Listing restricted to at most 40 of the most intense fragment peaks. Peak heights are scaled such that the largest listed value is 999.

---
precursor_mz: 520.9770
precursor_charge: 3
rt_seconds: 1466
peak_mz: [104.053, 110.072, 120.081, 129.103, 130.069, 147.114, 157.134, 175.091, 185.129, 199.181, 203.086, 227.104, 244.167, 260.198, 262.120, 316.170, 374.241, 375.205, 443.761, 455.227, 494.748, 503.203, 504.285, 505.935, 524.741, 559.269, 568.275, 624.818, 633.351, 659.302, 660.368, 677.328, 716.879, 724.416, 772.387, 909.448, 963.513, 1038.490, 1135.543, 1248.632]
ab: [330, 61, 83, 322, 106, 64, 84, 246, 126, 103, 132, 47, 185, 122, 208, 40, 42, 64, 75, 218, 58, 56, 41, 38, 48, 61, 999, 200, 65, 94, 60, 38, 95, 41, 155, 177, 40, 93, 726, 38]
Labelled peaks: 147.114 -> y1 +K; 244.167 -> y2 +P; 963.513 -> y9; 660.368 -> y12(2+) +IDK; 724.416 -> y13(2+) +K; 129.103 -> y1-H2O; 120.081 -> imm(F)
Peptide call: IKIDKGTDVFSIPK
Assignment confidence: 90%
Molecular formula: C72H121N17O21 | Error: +10.8 ppm | Backbone bonds with an ion: 5 of 13 | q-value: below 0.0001 | Species: Methanococcus maripaludis
Apparently also in the isolation window: MAIIPEHLRPEEE, 3+, precursor 521.94. Ions: 203.086 -> b2; 316.170 -> b3; 503.203 -> y4; 659.302 -> y5; 772.387 -> y6; 909.448 -> y7; 1038.490 -> y8; 1135.543 -> y9; 1248.632 -> y10

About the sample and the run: The study covers Nitratidesulfovibrio vulgaris str. Hildenborough and Methanococcus maripaludis S2. Conditions of this sample: material: whole cells; medium: CCMA medium, anaerobic, 37 °C; time: stationary phase. The enzyme used for digestion was trypsin. Instrument: Orbitrap Exploris 480 (fragmentation by HCD).